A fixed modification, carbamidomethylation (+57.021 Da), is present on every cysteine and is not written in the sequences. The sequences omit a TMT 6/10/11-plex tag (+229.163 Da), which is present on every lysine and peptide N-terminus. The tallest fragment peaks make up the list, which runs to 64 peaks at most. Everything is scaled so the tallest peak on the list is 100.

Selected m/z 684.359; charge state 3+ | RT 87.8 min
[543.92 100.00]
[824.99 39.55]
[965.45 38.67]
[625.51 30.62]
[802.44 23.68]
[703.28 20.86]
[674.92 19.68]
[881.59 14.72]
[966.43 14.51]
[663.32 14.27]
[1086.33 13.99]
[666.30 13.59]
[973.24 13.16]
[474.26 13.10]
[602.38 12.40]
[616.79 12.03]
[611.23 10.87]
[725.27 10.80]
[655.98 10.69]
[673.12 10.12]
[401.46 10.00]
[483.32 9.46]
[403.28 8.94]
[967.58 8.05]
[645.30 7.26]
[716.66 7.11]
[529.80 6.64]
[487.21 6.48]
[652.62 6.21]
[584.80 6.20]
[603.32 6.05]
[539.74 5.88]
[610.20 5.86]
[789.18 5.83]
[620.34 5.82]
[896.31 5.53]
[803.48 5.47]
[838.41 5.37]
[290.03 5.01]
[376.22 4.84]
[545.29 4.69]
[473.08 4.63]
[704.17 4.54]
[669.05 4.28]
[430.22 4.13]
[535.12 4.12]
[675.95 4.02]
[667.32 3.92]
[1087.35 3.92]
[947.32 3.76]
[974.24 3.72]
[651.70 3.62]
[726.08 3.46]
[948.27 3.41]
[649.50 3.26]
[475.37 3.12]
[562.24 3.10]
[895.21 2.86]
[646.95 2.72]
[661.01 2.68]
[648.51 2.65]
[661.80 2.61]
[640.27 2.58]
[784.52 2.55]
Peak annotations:
290.03 → y2 +DR
403.28 → y3 +L
474.26 → y4 +A
602.38 → y5 +Q
703.28 → y6 +T
965.45 → y8 +YV
483.32 → y8++
539.74 → y9++ +I
430.22 → b2 +SI
545.29 → b3 +D
673.12 → b4 +Q
973.24 → b7 +EGN
1086.33 → b8 +I
543.92 → b8++
674.92 → b10++ +YV
725.27 → b11++ +T
824.99 → b13++ +QA
881.59 → b14++ +L
625.51 → y11++ or b9++
802.44 → y7 or b5
475.37 → y4 isotope
603.32 → y5 isotope
704.17 → y6 isotope
966.43 → y8 isotope
974.24 → b7 isotope
1087.35 → b8 isotope
Likeliest peptide: SIDQEGNIYVTQALDR, 99%
Bond coverage: 10 of 15
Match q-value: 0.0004

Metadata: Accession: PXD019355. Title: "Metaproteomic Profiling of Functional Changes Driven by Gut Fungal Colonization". The analysed material came from Mus musculus. Proteins were digested with trypsin. Measured on Orbitrap Fusion Lumos (CID). Fragment m/z values are accurate only to about 0.5.